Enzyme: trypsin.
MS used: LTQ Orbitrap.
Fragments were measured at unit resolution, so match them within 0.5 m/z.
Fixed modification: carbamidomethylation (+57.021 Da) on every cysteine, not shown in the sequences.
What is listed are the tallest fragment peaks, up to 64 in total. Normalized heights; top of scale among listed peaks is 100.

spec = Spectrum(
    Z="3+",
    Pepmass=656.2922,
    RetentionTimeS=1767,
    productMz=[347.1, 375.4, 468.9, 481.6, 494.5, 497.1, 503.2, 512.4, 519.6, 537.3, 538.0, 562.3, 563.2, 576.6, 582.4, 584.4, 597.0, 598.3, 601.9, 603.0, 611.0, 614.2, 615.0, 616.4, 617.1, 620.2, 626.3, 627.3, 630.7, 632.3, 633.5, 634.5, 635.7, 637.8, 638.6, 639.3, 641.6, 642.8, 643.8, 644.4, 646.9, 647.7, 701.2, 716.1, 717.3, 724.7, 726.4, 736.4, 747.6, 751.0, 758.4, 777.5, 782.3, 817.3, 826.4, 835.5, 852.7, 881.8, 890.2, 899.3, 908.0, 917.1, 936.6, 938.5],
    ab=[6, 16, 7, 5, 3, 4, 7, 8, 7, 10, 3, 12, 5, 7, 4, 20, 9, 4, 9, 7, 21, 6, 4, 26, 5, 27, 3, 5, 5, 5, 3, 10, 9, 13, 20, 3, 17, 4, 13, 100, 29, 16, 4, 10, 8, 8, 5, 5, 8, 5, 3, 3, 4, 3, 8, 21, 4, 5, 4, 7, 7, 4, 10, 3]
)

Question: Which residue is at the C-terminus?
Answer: The residue is lysine (K).

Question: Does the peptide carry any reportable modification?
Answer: Yes, the following: a heavy SILAC label on K17.

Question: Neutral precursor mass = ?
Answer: Taking the proton mass 1.00728 off the m/z and then multiplying by 3 gives 1965.855 Da.

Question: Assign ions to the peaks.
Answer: y6+ = 634.5; y7+ = 747.6; b6+ = 736.4; b10++ = 611.0; b9-H2O++ = 537.3; b10-H2O++ = 601.9; b12-H2O++ = 716.1; y11++ or y6-H2O+ = 616.4

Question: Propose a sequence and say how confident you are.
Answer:
#1 CHAEHTPEEEIDHTGAK(+6) (99%)

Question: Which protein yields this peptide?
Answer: Heat shock 70 kDa protein 4L (Hspa4l, P48722), residues 540 to 556.

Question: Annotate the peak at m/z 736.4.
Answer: The annotation at m/z 736.4 is b6+, which stands for the first 6 residues (CHAEHT), charge 1+.

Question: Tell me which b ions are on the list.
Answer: b6 and b10.

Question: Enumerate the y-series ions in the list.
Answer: y6 and y7.